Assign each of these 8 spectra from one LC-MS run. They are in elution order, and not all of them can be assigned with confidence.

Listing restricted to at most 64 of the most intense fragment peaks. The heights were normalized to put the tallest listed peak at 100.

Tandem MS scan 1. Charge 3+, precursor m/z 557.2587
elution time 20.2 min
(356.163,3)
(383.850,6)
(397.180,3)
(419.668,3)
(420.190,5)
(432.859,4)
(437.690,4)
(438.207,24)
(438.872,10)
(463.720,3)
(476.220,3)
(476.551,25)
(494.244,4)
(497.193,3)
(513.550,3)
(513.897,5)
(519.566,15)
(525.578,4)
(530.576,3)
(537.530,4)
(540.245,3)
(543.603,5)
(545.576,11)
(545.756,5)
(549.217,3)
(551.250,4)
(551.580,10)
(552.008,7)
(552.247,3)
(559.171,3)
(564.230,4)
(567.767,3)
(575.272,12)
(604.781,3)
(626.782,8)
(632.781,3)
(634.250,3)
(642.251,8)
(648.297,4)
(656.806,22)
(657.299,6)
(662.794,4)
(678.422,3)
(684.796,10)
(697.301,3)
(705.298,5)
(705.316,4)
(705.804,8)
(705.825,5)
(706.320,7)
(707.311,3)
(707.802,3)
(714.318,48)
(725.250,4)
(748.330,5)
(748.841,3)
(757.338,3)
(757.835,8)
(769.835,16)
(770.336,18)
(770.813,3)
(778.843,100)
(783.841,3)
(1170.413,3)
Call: no peptide assigned

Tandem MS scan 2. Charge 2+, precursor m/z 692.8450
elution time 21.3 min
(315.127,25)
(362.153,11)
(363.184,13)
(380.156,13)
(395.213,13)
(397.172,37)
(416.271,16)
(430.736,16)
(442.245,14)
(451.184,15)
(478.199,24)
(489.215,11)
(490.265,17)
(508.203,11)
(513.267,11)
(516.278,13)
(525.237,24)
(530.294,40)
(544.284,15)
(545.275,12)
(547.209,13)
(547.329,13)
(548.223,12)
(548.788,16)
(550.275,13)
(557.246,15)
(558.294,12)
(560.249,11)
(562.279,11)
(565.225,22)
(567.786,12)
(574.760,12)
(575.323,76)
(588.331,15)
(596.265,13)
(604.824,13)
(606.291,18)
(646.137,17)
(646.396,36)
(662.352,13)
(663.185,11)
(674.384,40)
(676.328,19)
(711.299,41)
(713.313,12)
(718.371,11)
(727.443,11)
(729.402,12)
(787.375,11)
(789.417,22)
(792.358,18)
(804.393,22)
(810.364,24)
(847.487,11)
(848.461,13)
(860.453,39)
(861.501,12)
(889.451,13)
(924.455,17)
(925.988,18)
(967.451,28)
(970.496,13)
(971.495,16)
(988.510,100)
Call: AIYNLVDAQYSQ
Confidence: 80%
Assigned peaks: 988.510 is b9 | 575.323 is b5 | 711.299 is y6 | 674.384 is b6 | 860.453 is b8 | 397.172 is y3 | 646.396 is a6 | 525.237 is y4 | 810.364 is y7 | 789.417 is b7 | 792.358 is y7-H2O | 490.265 is YNLV internal | 971.495 is b9-NH3 | 970.496 is b9-H2O | 547.329 is a5 | 596.265 is y5 | 558.294 is b5-NH3 | 508.203 is y4-NH3

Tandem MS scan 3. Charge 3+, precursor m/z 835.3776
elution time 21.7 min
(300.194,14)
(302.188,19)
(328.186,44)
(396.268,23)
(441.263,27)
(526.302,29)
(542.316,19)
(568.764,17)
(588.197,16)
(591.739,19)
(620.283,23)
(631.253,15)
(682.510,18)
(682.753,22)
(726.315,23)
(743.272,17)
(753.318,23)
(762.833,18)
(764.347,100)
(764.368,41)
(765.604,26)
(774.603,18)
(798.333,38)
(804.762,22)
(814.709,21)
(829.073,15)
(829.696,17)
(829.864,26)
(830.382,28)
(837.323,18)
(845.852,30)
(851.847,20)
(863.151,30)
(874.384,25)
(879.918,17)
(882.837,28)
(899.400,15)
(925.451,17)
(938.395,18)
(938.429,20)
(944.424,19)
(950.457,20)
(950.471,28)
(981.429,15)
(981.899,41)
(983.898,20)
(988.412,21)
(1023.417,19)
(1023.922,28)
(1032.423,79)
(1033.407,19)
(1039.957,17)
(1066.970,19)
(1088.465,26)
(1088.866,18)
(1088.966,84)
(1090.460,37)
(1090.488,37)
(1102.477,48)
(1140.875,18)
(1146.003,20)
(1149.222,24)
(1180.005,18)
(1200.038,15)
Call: none found

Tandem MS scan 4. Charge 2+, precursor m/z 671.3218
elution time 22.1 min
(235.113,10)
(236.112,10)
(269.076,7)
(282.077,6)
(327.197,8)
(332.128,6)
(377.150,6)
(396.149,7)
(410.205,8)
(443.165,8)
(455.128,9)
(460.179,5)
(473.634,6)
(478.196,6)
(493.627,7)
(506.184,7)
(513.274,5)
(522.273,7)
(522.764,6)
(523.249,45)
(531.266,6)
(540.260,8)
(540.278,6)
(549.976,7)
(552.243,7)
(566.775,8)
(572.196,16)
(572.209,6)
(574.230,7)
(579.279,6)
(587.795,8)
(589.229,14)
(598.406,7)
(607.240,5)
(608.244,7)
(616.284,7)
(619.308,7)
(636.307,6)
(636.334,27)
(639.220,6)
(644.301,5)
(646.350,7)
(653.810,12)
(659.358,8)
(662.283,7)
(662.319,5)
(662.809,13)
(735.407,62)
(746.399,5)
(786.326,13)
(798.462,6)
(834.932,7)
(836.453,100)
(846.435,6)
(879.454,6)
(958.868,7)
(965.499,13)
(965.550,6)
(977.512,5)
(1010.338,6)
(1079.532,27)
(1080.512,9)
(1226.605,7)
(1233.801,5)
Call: N(+0.98)FNETVINFDK
Confidence: 98%
Mods: deamidation on N1 | Formula: C60H88N14O21 | Share of listed intensity explained: 52% | Bonds covered: 8 of 10 | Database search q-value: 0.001
Assigned peaks: 836.453 is y7 | 735.407 is y6 | 523.249 is y4 | 636.334 is y5 | 1079.532 is y9 | 589.229 is b5-H2O | 965.499 is y8 | 662.809 is parent-NH3 2+ | 1080.512 is b9 | 506.184 is b4 | 1226.605 is y10 | 619.308 is y5-NH3 | 478.196 is a4 | 531.266 is y9-H2O 2+ | 540.278 is y9 2+ | 377.150 is b3 | 662.319 is parent-H2O 2+ | 607.240 is b5

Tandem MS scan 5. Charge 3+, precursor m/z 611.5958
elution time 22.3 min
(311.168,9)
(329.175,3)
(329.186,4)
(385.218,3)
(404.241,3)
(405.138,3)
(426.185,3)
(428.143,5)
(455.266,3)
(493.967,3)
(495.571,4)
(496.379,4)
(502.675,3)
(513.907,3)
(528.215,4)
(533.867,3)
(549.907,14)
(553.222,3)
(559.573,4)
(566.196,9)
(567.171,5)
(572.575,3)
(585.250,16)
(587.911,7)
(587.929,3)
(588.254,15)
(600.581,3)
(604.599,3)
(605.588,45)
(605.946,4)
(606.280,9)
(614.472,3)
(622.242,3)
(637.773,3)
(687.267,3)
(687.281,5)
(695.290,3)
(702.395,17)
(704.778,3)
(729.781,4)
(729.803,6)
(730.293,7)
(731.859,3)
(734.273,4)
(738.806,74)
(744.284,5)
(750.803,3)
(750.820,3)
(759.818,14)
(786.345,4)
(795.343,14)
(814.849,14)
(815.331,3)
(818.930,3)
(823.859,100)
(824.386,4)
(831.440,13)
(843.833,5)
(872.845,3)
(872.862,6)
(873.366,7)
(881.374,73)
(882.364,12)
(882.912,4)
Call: ADGISDEEFEWIQQK and a calcium ion in place of two protons (+37.947 Da), position not fixed by the fragments
Confidence: 90%
Assigned peaks: 823.859 is y13 2+ | 738.806 is y11 2+ | 881.374 is y14 2+ | 605.588 is parent-H2O 3+ | 702.395 is y5 | 814.849 is y13-H2O 2+ | 795.343 is y12 2+ | 831.440 is y6 | 873.366 is y14-NH3 2+ isotope | 730.293 is y11-NH3 2+ | 872.862 is y14-NH3 2+ | 729.803 is y11-H2O 2+ | 786.345 is y12-H2O 2+ | 637.773 is y9 2+ | 385.218 is y3-H2O | 695.290 is y10 2+

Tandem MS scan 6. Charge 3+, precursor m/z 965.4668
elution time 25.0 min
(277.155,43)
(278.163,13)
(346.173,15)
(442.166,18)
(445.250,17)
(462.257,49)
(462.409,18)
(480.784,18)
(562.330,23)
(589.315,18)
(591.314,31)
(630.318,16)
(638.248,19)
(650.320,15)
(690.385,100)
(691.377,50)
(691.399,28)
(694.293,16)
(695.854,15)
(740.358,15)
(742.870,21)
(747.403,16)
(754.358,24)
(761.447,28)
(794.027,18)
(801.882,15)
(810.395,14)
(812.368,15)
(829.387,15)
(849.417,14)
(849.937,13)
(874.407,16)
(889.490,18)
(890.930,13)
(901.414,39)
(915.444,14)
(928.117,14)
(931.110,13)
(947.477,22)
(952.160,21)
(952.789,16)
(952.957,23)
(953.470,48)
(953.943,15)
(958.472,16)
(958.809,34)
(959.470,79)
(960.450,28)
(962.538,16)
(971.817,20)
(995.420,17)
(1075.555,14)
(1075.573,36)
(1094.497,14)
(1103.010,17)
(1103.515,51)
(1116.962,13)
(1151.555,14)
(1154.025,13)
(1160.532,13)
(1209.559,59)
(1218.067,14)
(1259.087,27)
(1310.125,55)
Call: IYTVNVGNEWVNSGTYDAQTVVDTVK + a sodium ion in place of a proton (+21.982 Da) (site open)
Confidence: 40%
Assigned peaks: 690.385 is b6 | 959.470 is parent-H2O 3+ | 1209.559 is y22 2+ | 462.257 is y4 | 277.155 is b2 | 591.314 is b5 | 761.447 is y7 | 1259.087 is y23 2+ | 952.957 is y17 2+ | 889.490 is y8 | 1103.010 is y20 2+ | 445.250 is y8 2+ | 747.403 is b7 | 1094.497 is y20-NH3 2+

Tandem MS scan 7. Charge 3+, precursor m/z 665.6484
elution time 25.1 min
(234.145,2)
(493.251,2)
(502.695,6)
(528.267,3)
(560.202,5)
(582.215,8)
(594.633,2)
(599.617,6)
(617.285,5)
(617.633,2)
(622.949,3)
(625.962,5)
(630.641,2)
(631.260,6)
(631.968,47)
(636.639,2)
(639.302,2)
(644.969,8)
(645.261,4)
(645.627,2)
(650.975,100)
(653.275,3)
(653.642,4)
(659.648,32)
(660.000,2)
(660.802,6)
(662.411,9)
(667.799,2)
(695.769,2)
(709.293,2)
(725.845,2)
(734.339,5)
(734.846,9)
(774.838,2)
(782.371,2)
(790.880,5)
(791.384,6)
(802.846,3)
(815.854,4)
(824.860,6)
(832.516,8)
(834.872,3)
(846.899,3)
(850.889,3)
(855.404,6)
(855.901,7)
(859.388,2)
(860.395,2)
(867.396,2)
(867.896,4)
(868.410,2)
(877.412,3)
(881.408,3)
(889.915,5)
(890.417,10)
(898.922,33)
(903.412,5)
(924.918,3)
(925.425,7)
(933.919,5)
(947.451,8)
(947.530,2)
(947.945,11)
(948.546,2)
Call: TPSEIFYGDDGLTLTLSK and a calcium ion in place of two protons (+37.947 Da), position not fixed by the fragments
Confidence: 90%
Assigned peaks: 631.968 is y17 3+ | 898.922 is y16 2+ | 659.648 is parent-H2O 3+ | 947.945 is y17 2+ isotope | 890.417 is y16-NH3 2+ | 662.411 is y6 | 947.451 is y17 2+ | 832.516 is y8 | 855.901 is y15 2+ isotope | 599.617 is y16 3+ | 660.802 is y12 2+ | 791.384 is y14 2+ isotope | 855.404 is y15 2+ | 889.915 is y16-H2O 2+ | 790.880 is y14 2+ | 734.339 is y13 2+ | 528.267 is b5 | 877.412 is b8-H2O | 846.899 is y15-NH3 2+ | 234.145 is y2 | 782.371 is y14-NH3 2+

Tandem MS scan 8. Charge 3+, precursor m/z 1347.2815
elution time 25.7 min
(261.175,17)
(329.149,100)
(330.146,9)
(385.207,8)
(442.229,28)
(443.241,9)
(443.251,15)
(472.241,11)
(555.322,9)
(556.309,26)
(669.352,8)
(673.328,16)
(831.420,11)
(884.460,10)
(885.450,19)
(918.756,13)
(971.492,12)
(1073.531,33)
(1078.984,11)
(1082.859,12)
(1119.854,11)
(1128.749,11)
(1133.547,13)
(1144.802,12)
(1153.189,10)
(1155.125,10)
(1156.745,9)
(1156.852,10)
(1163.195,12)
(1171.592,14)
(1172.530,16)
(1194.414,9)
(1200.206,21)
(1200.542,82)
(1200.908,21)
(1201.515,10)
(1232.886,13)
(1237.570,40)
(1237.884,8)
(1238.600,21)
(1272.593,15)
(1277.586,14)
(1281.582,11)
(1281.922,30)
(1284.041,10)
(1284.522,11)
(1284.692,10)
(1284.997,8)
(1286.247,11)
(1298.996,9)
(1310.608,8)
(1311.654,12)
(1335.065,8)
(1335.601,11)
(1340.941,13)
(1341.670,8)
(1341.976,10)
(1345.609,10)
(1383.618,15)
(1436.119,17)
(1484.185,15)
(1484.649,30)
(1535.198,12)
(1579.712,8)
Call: IEAASGGSINGECKYENGQLSSPDGCTVTVTSGSANIIFY
Confidence: 90%
Mods: none | Formula: C171H267N45O64S2 | Share of listed intensity explained: 26% | Bonds covered: 12 of 39
Assigned peaks: 329.149 is y2 | 1484.649 is b30 2+ | 442.229 is y3 | 673.328 is b8 | 1171.592 is y11 | 971.492 is y9 | 1535.198 is b31 2+ | 472.241 is b5 | 884.460 is y8 | 555.322 is y4 | 669.352 is y5 | 1335.065 is b27 2+ | 385.207 is b4

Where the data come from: Organisms in this study: Pichia kudriavzevii and Pichia kluyveri. Tryptic peptides (200 ng) separated on nanoElute C18 column with 20-min gradient; timsTOF Pro 2, DDA-PASEF, m/z 100–1700, label-free; identification with PEAKS. Sample details: material: cells from culture; treatment: mono-culture. Digestion was done with trypsin. Spectrometer: timsTOF Pro.